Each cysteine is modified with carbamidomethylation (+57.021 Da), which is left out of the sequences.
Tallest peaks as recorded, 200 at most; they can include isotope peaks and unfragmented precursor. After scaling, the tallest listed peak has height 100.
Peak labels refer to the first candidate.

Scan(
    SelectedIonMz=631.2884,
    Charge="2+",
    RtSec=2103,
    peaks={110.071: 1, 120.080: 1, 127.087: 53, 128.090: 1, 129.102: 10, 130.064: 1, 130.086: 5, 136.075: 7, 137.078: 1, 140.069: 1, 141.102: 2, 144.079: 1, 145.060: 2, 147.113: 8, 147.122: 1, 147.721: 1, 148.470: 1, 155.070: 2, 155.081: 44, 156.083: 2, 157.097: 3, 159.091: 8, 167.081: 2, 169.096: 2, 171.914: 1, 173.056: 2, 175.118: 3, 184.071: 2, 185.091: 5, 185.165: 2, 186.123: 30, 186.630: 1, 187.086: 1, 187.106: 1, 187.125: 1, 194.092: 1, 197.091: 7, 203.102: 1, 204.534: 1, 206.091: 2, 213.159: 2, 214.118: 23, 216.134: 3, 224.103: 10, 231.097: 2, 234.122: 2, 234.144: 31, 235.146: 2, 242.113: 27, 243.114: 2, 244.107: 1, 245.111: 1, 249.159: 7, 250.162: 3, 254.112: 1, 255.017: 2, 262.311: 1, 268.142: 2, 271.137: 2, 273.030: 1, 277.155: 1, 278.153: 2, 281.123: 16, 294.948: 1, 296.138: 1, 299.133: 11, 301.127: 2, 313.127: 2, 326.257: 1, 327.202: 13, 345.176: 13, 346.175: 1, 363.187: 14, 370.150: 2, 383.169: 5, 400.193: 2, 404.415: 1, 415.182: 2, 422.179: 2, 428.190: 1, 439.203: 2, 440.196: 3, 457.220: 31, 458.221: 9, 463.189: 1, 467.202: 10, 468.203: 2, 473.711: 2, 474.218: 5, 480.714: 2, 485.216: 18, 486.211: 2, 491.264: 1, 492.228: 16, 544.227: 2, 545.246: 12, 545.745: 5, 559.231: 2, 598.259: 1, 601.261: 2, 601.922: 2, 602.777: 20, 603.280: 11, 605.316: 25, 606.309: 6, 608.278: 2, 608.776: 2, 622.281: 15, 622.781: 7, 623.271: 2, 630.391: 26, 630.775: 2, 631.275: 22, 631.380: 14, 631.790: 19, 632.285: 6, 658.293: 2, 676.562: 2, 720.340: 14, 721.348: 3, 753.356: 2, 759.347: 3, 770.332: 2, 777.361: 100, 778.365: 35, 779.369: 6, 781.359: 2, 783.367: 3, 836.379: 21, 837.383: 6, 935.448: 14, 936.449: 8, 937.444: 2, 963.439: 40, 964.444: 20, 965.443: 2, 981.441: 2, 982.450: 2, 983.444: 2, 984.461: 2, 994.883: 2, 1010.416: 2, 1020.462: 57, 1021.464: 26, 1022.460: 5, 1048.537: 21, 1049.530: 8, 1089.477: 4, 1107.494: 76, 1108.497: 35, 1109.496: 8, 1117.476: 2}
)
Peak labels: y1 +K at 147.11, y2 +S at 234.14, y3 +E at 363.19, y4 +E at 492.23, y5 +L at 605.32, y6 +D at 720.34, y7 +G at 777.36, y8 +W at 963.44, y9 +G at 1020.46, y10 +S at 1107.49, y11++ +P at 602.78, b2 +GP at 155.08, b3 +S at 242.11, b4 +G at 299.13, b5 +W at 485.22, y1-H2O at 129.10, y1-NH3 at 130.09, y2-H2O at 216.13, y3-H2O at 345.18, y4-H2O at 474.22, y7-H2O at 759.35, y8-NH3++ at 473.71, y10-H2O at 1089.48, y10-H2O++ at 545.25, b3-H2O at 224.10, b4-H2O at 281.12, b5-H2O at 467.20, b10-H2O at 1010.42, a2 at 127.09, a3 at 214.12, a4 at 271.14, a5 at 457.22, parent-H2O++ at 622.28, int(SG) at 145.06, int(PS-CO) at 157.10, int(PS-H2O) at 167.08, int(GD) at 173.06, int(PS) at 185.09, int(GW) at 244.11, int(GWG) at 301.13, int(GDLE) at 415.18, int(PSGW) at 428.19, imm. W at 159.09, a2 isotope at 128.09, b2 isotope at 156.08, y2 isotope at 235.15, b3 isotope at 243.11, a5 isotope at 458.22, b5-H2O isotope at 468.20, y10-H2O++ isotope at 545.75, y11++ isotope at 603.28, parent-H2O++ isotope at 622.78, y6 isotope at 721.35, y7 isotope at 778.37, y7 2nd isotope at 779.37, y8 isotope at 964.44, y8 2nd isotope at 965.44, y9 isotope at 1021.46, y9 2nd isotope at 1022.46, y10 isotope at 1108.50, y10 2nd isotope at 1109.50
Match: GPSGWGDLEESK - near certain, 99%
Mods: none; Chemical formula: C54H80N14O21; Calculated monoisotopic mass: 1260.5622 Da; Error: +0.0 ppm; Share of listed intensity explained: 72%; Organism: Homo sapiens; Neutral mass: 1260.562 Da

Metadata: The sample was obtained from Homo sapiens. Fragmented using HCD.